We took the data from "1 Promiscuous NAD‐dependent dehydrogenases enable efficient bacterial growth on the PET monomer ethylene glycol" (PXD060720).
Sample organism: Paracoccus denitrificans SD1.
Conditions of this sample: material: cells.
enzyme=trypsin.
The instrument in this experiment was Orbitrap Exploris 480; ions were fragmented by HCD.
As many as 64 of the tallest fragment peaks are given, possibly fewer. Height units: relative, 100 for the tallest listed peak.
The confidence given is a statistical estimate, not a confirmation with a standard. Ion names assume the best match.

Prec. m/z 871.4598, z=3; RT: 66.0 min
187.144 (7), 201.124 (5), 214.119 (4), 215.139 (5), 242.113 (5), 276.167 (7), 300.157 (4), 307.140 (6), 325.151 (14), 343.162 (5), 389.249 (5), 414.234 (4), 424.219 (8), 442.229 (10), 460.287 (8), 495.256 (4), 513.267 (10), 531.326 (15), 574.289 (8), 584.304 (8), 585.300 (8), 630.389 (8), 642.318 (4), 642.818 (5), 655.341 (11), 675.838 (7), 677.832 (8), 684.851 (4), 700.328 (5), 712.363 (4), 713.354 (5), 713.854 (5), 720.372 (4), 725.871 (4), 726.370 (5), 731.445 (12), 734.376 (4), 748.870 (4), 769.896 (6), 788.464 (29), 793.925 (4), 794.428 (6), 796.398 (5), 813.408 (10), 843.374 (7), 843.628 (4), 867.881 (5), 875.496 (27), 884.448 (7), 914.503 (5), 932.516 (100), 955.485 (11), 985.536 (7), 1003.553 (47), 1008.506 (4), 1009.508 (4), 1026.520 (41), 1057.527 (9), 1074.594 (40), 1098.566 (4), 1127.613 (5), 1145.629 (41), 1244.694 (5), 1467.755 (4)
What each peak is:
187.144  int IT-CO
201.124  int TV
214.119  int AAA
215.139  int IT
242.113  int PGS
276.167  y(2)
300.157  int DIA
343.162  int PGST
389.249  y(3)
442.229  int PGSTV
460.287  y(4)
513.267  int PGSTVA
531.326  y(5)
585.300  b(6)
630.389  y(6)
675.838  b(15)-H2O(2+)
700.328  b(7)
725.871  b(16)-NH3(2+)
726.370  b(16)-NH3(2+) 13C
731.445  y(7)
734.376  b(16)(2+)
769.896  b(17)(2+)
788.464  y(8)
793.925  y(18)(2+)
794.428  y(18)(2+) 13C
813.408  b(8)
875.496  y(9)
884.448  b(9)
914.503  y(10)-H2O
932.516  y(10)
955.485  b(10)
985.536  y(11)-H2O
1003.553  y(11)
1008.506  b(11)-H2O
1009.508  b(11)-H2O 13C
1026.520  b(11)
1074.594  y(12)
1127.613  y(13)-H2O
1145.629  y(13)
1244.694  y(14)
1467.755  b(16)
Best hit: GKNDGIDIAAAPGSTVAAAGSGTVAAITR
Confidence: very high
PTMs: none; Error: +0.4 ppm; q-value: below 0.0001; Protein: Peptidase M23B (Pden_2729, A1B5L9); Protein positions: 294-322; Residues whose order the peaks leave open: G1-I6, P12-T15, T28-R29